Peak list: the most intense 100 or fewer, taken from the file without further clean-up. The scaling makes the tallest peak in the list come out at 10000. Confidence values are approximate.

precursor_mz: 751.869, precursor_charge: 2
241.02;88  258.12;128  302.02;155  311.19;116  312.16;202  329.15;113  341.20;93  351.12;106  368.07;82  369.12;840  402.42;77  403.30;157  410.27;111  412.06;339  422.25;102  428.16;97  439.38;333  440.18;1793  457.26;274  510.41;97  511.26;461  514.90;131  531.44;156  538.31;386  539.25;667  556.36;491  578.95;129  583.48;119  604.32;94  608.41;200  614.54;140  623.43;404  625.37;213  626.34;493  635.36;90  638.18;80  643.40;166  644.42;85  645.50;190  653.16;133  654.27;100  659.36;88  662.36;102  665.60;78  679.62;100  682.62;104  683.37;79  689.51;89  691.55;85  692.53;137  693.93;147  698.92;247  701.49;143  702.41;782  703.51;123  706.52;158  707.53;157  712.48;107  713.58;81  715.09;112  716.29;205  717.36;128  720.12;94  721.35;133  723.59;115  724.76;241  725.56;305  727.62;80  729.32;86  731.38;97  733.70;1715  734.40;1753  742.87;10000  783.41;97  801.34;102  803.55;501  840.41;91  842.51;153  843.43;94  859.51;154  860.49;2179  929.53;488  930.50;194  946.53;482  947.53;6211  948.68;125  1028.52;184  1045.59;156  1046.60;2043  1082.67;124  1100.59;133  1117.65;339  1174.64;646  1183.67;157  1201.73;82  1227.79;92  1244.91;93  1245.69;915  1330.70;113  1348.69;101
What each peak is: b3-17 at 312.16, b4-17 at 369.12, b5-18 at 439.38, b5-17 at 440.18, b5 at 457.26, b6-18 at 538.31, b6-17 at 539.25, b6 at 556.36, y13^2 at 623.43, b7-18 at 625.37, b7-17 at 626.34, y6 at 702.41, y6 13C at 703.51, p-18^2 at 742.87, y7 at 803.55, y8 at 860.49, y9-18 at 929.53, y9 at 947.53, y9 13C at 948.68, y10 at 1046.60, y11 at 1117.65, y12 at 1174.64, y13 at 1245.69
Assignment: QEAGAVSGTGNQTFK(+8.01) (prob. 0.99)
Modifications: a heavy SILAC label on K15 | Chemical formula: C56[13C]6H99N17[15N]2O24 | Calculated mass: 1501.7252 Da | Bond coverage: 8 of 14 | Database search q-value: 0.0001 | Precursor neutral mass: 1501.723 Da

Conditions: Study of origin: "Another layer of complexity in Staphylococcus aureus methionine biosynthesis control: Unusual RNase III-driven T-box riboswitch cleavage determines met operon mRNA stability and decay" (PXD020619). This sample is of Staphylococcus aureus subsp. aureus str. Newman origin. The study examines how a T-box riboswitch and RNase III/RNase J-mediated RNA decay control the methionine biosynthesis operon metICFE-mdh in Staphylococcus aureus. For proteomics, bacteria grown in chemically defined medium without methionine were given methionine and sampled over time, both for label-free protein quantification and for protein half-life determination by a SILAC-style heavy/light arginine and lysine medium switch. Digestion of the proteins employed trypsin. Fragmentation | CID. The fragment scans are low resolution (about ±0.5 m/z).